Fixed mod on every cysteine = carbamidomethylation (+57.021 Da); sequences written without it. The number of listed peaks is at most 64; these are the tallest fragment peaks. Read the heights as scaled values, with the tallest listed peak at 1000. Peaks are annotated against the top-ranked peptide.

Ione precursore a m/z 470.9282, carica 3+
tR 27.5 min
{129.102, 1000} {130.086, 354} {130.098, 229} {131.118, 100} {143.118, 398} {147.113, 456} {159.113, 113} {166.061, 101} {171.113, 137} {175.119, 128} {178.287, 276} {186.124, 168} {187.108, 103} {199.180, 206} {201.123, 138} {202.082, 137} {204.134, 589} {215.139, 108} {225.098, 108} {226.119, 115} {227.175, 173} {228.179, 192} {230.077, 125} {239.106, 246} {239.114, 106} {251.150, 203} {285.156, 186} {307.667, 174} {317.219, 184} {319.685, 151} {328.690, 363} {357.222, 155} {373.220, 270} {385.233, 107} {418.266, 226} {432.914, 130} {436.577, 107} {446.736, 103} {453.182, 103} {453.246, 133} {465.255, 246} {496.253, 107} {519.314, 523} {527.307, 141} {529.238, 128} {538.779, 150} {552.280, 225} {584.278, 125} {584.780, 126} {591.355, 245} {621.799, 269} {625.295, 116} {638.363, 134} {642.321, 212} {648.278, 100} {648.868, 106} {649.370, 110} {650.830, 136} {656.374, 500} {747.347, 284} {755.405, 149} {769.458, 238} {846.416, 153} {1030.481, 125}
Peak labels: 129.102: y1-H2O+ | 204.134: y2+ | 519.314: y5+ | 656.374: y6+ | 147.113: y1+ | 143.118: internal GI-CO | 328.690: y6++ | 130.086: y1-NH3+ | 465.255: precursor-NH3+++ | 591.355: y11++ | 769.458: y7+ | 418.266: y4+ | 642.321: b6+ | 199.180: internal II-CO | 251.150: internal IH | 285.156: internal NGI | 317.219: y3+ | 227.175: internal II | 186.124: y2-H2O+ | 319.685: y6-H2O++ | 538.779: b10-H2O++ | 755.405: b7+ | 527.307: y10++ | 201.123: y4-NH3++ | 171.113: internal GI | 202.082: a2+ | 638.363: y6-H2O+ | 453.246: internal IHTT | 432.914: y12+++ | 529.238: b5+ | 230.077: b2+ | 625.295: b6-NH3+ | 159.113: y3++ | 649.370: y12++ isotope | 215.139: internal TI | 385.233: y7++ | 239.114: internal HT | 648.868: y12++ | 446.736: b8++ | 187.108: y2-NH3+
Peptide call: NDKNGIIHTTIGK - secure, 99%
Modified residues: none; Calculated mass: 1409.7627 Da; Precursor error: +0.1 ppm; Intensity explained: 70%; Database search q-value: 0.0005; Measured neutral mass: 1409.763 Da; Residues whose order the peaks leave open: N4-G5

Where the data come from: Species of origin: Escherichia coli. The study develops and validates false-discovery-rate estimation for protein-protein interactions identified by crosslinking mass spectrometry in E. coli. In this dataset, complexes affinity-purified from E. coli K12 strains with endogenously SPA-tagged RpoB, NusG or YacL were crosslinked with the photoactivatable crosslinker sulfo-SDA. Crosslinked peptides were separated by size exclusion and acquired per fraction in duplicate injections to map the binding site of YacL on RNA polymerase. Anti-FLAG pulldown with TEV elution; sulfo-SDA crosslinking (50-1000 µM) with UV stimulation at 365 nm; LysC/trypsin digestion; Superdex peptide SEC fractionation; nanoLC on 50 cm EASY-Spray C18; Orbitrap Fusion Lumos DDA with HCD; xiSEARCH. Sample details: run type: fraction series; strain: K12; material: affinity pull-down eluate from cell lysate; genotype: SPA-tagged rpoB; treatment: anti-FLAG pull-down, bait RpoB; extract: sulfo-SDA crosslinked tryptic peptides, peptide size exclusion fraction; fraction: SEC fraction 11. Proteolysis was carried out with trypsin. Instrument for these spectra: Orbitrap Fusion Lumos.